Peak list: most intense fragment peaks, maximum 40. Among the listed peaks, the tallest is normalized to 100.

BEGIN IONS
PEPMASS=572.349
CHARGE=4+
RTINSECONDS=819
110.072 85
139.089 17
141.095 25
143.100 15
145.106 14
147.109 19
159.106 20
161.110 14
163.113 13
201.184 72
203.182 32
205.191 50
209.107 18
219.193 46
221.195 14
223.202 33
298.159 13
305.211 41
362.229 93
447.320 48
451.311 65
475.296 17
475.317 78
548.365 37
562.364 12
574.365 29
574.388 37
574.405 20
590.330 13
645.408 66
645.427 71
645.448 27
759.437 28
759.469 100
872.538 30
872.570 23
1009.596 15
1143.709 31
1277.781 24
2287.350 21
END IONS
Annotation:
759.47 b5+
362.23 b1+
110.07 immonium H
475.32 b2+
645.43 b4+
451.31 y1+
447.32 a2+
305.21 whole tag
574.39 b3+
548.37 y2+
872.54 b6+
1277.78 y6+
1009.60 b7+
Leading candidate: [+304.2054]-GIVANLHAEK[+304.2054]PPK[+304.2054]
Est. probability: 0.99
PTMs: an iTRAQ 8-plex tag on the N-terminus, an iTRAQ 8-plex tag on K10 and an iTRAQ 8-plex tag on K13 | Molecular formula: C83[13C]21H176N27[15N]3O26 | Share of listed intensity explained: 51% | Bond coverage: 9 of 12 | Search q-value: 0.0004 | Protein's organism: Arachis hypogaea | Precursor neutral mass: 2285.367 Da

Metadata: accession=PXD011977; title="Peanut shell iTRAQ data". Origin (species): Arachis hypogaea. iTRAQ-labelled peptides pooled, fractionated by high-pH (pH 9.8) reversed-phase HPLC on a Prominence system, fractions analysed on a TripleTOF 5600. Experimental condition: run type: fraction series; material: shell; extract: high-pH reversed-phase peptide fraction; itraq channels: mixed treatment conditions. The proteins were cleaved with trypsin. Spectrometer: TripleTOF 5600.